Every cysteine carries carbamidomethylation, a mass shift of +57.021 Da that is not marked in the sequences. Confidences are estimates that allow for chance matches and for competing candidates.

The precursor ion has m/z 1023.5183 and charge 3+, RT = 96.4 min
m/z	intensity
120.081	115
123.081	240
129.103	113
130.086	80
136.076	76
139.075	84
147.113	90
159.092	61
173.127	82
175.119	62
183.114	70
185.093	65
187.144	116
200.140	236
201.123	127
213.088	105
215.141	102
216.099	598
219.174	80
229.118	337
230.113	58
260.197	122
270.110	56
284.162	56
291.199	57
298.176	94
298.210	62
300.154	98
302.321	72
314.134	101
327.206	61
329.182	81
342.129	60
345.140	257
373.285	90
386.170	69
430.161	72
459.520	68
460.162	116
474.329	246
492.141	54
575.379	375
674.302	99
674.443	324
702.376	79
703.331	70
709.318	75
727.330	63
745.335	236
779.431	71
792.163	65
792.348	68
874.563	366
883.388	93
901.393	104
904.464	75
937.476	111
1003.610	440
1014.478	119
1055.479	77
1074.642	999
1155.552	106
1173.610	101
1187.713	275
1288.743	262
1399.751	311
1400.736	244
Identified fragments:
147.113 y1+
260.197 y2+
373.285 y3+
187.144 y3++
474.329 y4+
575.379 y5+
674.443 y6+
874.563 y8+
1003.610 y9+
1074.642 y10+
1187.713 y11+
229.118 b2+
674.302 b6+
745.335 b7+
129.103 y1-H2O+
130.086 y1-NH3+
727.330 b7-H2O+
901.393 b9-H2O+
1014.478 b10-H2O+
201.123 a2+
215.141 int. TI
216.099 int. QS
230.113 int. TQ
329.182 int. SLQ
345.140 int. DTQ
Top hit: LDTQDTASSLQSDSTTETIAESIVTTILK - 90%
Chemical formula: C128H218N32O54
Theoretical neutral mass: 3067.5296 Da
Intensity explained: 58%
Bonds covered: 13 of 28
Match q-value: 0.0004
From protein: Synemin (Synm, Q70IV5)
Residues: 622-650
Neutral mass: 3067.533 Da
Order not shown by the fragments: L1-D2, T3-T6, S8-T18, S22-I23

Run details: The sample was prepared from Mus musculus. Sample details: material: prostate; treatment: untreated; time: 8 weeks. The digest was prepared with trypsin. The peptide ions were fragmented by HCD; the mass spectrometer was Q Exactive.